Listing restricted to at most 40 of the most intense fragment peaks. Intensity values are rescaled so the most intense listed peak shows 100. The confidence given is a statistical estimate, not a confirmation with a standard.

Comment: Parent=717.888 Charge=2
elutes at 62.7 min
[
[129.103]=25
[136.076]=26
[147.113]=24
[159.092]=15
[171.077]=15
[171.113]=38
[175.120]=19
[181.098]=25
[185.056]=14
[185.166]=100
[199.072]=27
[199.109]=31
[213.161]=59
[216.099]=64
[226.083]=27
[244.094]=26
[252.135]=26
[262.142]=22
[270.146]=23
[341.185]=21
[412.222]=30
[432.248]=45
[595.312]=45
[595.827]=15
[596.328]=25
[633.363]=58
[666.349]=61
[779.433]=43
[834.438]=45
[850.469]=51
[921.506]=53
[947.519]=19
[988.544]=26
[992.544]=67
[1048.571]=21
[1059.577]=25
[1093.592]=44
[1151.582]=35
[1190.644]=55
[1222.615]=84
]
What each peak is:
147.113  y1
633.363  y5
834.438  y7
947.519  y8
1048.571  y9
1151.582  y10
1222.615  y11
213.161  b2
129.103  y1-H2O
185.166  a2
412.222  internal LSNP
Leading candidate: IVACTLSNPELFK
Estimated confidence: 99%
Alternative assignments: none found
Chemical formula: C65H107N15O19S; Share of listed intensity explained: 34%; Backbone bonds with an ion: 7 of 12; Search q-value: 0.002; Protein: Aspartate aminotransferase (GOT1, A0A6J2D9P4); Position in protein: 306-318; Organism: Zalophus californianus

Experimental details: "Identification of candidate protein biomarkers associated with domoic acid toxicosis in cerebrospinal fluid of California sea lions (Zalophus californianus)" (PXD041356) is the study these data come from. Sample: Zalophus californianus. The digest was prepared with trypsin. Note that the instrument was Orbitrap Fusion Lumos.